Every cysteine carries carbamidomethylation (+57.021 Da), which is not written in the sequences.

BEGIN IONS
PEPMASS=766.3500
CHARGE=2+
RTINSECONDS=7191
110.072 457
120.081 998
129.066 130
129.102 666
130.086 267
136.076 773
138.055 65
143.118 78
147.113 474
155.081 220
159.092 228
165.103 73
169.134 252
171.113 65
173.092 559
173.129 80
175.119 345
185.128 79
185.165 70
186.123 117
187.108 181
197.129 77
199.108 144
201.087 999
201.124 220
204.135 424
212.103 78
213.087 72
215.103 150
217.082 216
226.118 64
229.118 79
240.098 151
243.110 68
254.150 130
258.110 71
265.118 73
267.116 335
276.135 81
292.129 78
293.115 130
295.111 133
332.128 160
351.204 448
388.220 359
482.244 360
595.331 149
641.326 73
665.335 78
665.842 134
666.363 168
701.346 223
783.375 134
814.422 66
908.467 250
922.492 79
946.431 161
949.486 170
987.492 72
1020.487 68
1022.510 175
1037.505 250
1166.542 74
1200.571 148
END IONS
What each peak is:
- y1+, 147.113
- y2+, 204.135
- y3+, 351.204
- y4+, 482.244
- y5+, 595.331
- y6+, 666.363
- y8+, 908.467
- y9+, 1037.505
- y10+, 1200.571
- b2+, 201.087
- b3+, 332.128
- y1-H2O+, 129.102
- y1-NH3+, 130.086
- y2-H2O+, 186.123
- y2-NH3+, 187.108
- y9-NH3+, 1020.487
- a2+, 173.092
- int(AL), 185.128
- int(NQ), 243.110
- int(YE-CO), 265.118
- int(MY-CO), 267.116
- int(YE), 293.115
- int(MY), 295.111
- Imm-F, 120.081
- Imm-Y, 136.076
Putative IDs:
#1 AEMYENQALMFGK - very strong
Modified residues: none
Theoretical neutral mass: 1530.6847 Da
Mass error: +0.5 ppm
Intensity explained: 60%
Source protein: Myoferlin (MYOF, Q9NZM1)
Taxon: Homo sapiens
Measured neutral mass: 1530.685 Da

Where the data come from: The sample was sourced from Homo sapiens. MS2 fragmentation method: HCD.